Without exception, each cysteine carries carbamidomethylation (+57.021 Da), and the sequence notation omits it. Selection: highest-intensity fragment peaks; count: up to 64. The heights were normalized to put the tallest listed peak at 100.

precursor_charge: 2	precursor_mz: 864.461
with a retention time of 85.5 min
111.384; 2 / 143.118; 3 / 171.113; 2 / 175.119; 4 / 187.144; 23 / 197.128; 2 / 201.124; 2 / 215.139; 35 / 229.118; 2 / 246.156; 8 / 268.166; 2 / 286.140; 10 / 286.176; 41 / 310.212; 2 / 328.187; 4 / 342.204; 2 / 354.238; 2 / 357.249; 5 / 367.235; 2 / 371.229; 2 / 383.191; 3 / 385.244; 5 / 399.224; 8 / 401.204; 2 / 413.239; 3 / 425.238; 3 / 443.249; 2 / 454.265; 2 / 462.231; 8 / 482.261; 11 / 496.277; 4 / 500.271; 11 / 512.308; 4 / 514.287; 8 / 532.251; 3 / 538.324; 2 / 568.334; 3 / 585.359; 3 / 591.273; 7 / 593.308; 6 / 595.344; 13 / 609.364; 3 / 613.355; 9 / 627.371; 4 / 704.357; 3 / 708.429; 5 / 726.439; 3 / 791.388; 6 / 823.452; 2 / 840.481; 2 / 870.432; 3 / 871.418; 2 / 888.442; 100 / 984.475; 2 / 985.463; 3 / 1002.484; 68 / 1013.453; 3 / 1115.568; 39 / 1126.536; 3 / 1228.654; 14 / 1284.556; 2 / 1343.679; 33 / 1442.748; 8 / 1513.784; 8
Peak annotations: 175.119: y(1) +R, 246.156: y(2) +A, 462.231: y(4) +SE, 591.273: y(5) +E, 704.357: y(6) +I, 791.388: y(7) +S, 888.442: y(8) +P, 1002.484: y(9) +N, 1115.568: y(10) +L, 1228.654: y(11) +L, 1343.679: y(12) +D, 1442.748: y(13) +V, 1513.784: y(14) +A, 215.139: b(2) +TL, 286.176: b(3) +A, 385.244: b(4) +V, 500.271: b(5) +D, 613.355: b(6) +L, 726.439: b(7) +L, 840.481: b(8) +N, 870.432: y(8)-H2O, 871.418: y(8)-NH3, 984.475: y(9)-H2O, 985.463: y(9)-NH3, 197.128: b(2)-H2O, 268.166: b(3)-H2O, 367.235: b(4)-H2O, 482.261: b(5)-H2O, 595.344: b(6)-H2O, 708.429: b(7)-H2O, 823.452: b(8)-NH3, 187.144: a(2), 357.249: a(4), 585.359: a(6), 143.118: internal AV-CO, 171.113: internal AV, 201.124: internal SI, 229.118: internal DL, 286.140: internal AVD, 328.187: internal VDL, 342.204: internal DLL, 399.224: internal LAVD
Best candidate: TLAVDLLNPSIESEAR [almost certain, 99%]
PTMs: none
Backbone bonds with an ion: 13 of 15
Organism: Phaffia rhodozyma
Stretches of unproven order: T1-L2, S13-E14

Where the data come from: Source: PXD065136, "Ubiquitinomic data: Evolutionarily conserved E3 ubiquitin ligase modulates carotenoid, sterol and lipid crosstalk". The material is from Phaffia rhodozyma. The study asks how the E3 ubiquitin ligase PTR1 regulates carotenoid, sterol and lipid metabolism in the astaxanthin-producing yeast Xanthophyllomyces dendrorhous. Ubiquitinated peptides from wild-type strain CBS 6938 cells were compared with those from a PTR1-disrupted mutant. Conditions of this sample: strain: CBS 6938; genotype: wild type; material: cells; time: 12 h culture; extract: K-ε-GG ubiquitin remnant peptide enrichment. The proteins had been digested by trypsin. Instrument: Q Exactive HF-X (fragmentation by HCD).